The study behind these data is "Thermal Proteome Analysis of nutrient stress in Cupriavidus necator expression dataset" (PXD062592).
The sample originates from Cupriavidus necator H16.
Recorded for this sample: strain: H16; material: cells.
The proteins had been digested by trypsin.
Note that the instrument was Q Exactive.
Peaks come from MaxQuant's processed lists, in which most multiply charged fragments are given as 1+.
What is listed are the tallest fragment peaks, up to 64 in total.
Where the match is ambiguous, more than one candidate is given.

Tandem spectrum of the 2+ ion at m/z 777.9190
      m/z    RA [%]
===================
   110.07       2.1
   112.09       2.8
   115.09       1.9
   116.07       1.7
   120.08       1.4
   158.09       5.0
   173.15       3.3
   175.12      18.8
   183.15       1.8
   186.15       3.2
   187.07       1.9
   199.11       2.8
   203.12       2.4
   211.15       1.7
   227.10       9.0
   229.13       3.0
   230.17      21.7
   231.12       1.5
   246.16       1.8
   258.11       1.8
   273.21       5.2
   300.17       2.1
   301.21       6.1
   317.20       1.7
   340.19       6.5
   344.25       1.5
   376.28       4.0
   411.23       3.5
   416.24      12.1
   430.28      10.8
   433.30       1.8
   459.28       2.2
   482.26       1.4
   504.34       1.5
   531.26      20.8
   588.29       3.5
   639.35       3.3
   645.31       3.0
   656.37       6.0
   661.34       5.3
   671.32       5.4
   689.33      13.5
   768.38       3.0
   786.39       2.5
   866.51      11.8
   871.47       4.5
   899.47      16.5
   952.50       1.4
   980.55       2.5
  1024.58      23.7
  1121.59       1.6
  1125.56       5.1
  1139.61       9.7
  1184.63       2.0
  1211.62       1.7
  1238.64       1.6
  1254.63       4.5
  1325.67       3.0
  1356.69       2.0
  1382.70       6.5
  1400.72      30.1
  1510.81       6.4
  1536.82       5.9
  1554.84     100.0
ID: (tmt)-ADDGTPLPELAAR 99%
Modified residues: a TMT 6/10/11-plex tag on the N-terminus; Molecular formula: C64[13C]4H112N17[15N]O23; Error: -1.1 ppm; Bonds covered: 11 of 12; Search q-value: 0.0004; From protein: Probable fructose-bisphosphate aldolase class 1 (fbaB, Q0K4J5); Organism: Cupriavidus necator; Order taken from the database: P8-E9
Interpreted peaks: 112.09 (imm R-NH3); 158.09 (y1-NH3); 175.12 (y1); 183.15 (int PL-CO); 199.11 (int TP); 211.15 (int PL); 227.10 (int PE); 229.13 (y2-NH3); 230.17 (cleaved tag); 246.16 (y2); 273.21 (a1); 300.17 (y3-NH3); 301.21 (b1); 317.20 (y3); 340.19 (int LPE); 411.23 (int PELA); 416.24 (b2); 430.28 (y4); 482.26 (int PELAA); 531.26 (b3); 588.29 (b4); 639.35 (y6-NH3); 656.37 (y6); 661.34 (a5); 671.32 (b5-H2O); 689.33 (b5); 768.38 (b6-H2O); 786.39 (b6); 866.51 (y8); 871.47 (a7); 899.47 (b7); 1024.58 (y10); 1125.56 (b9); 1139.61 (y11); 1238.64 (b10); 1254.63 (y12); 1554.84 (precursor)